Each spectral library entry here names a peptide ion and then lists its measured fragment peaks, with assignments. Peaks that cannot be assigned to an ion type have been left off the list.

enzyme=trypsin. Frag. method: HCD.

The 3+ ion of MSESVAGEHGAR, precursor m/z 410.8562
{286.10, 13} <internal-SES-18>, {303.18, 32} <y(3)>, {304.11, 14} <internal-SES>, {330.11, 13} <b(3)-18>, {349.17, 18} <y(7)(2+)>, {440.24, 41} <y(4)>, {626.30, 74} <y(6)>, {697.34, 100} <y(7)>,
{796.40, 16} <y(8)>, {883.44, 17} <y(9)>
Reliability: confident

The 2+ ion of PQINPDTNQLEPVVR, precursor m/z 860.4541
{175.12, 10} <y(1)>, {197.13, 3} <internal-PV>, {198.12, 9} <a(2)>, {226.12, 86} <b(2)>, {242.15, 3} <internal-QI>, {339.20, 28} <b(3)>, {356.19, 3} <internal-QIN>, {425.25, 5} <a(4)>,
{436.22, 5} <b(4)-17>, {453.24, 21} <b(4)>, {470.31, 42} <y(4)>, {599.35, 9} <y(5)>, {634.33, 10} <y(11)(2+)>, {712.44, 5} <y(6)>, {840.49, 4} <y(7)>, {851.95, 5} <precursor-17(2+)>,
{954.54, 11} <y(8)>, {1055.58, 23} <y(9)>, {1170.61, 5} <y(10)>, {1249.65, 3} <y(11)-18>, {1267.66, 100} <y(11)>, {1381.71, 54} <y(12)>, {1494.79, 41} <y(13)>
Reliability: confident

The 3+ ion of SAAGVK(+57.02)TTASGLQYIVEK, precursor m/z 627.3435
{147.11, 35} <y(1)>, {159.08, 100} <b(2)>, {258.14, 39} <y(2)-18>, {276.15, 26} <y(2)>, {375.22, 47} <y(3)>, {488.31, 26} <y(4)>, {651.37, 58} <y(5)>, {747.91, 16} <y(13)(2+)>,
{762.40, 23} <y(6)-17>, {779.43, 54} <y(6)>, {861.47, 34} <y(16)(2+)>, {949.54, 17} <y(8)>, {950.54, 17} <y(8) 13C>, {988.50, 28} <b(11)>, {1036.57, 30} <y(9)>, {1208.66, 18} <y(11)>,
{1309.70, 20} <y(12)>
Reliability: probable

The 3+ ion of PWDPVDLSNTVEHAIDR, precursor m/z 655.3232
{159.09, 23} <imm(W)>, {169.13, 31} <internal-PV-28>, {175.12, 38} <y(1)>, {185.09, 13} <internal-DP-28>, {197.13, 15} <internal-PV>, {213.09, 15} <internal-DP>, {256.14, 81} <a(2)>, {284.14, 59} <b(2)>,
{312.16, 66} <internal-DPV>, {399.17, 100} <b(3)>, {403.23, 17} <y(3)>, {427.18, 33} <internal-DPVD>, {474.27, 39} <y(4)>, {512.27, 14} <internal-PVDLS>, {611.33, 64} <y(5)>, {627.83, 13} <y(11)(2+)>,
{628.33, 13} <y(11)(2+) 13C>, {685.34, 22} <y(12)(2+)>, {710.32, 20} <b(6)>, {740.37, 81} <y(6)>, {774.89, 14} <y(14)-17(2+)>, {783.40, 64} <y(14)(2+)>, {839.43, 40} <y(7)>, {840.91, 19} <y(15)(2+)>,
{940.48, 30} <y(8)>, {1054.53, 42} <y(9)>, {1124.54, 14} <y(10)-17>, {1141.56, 72} <y(10)>, {1254.64, 25} <y(11)>, {1369.67, 47} <y(12)>
Reliability: confident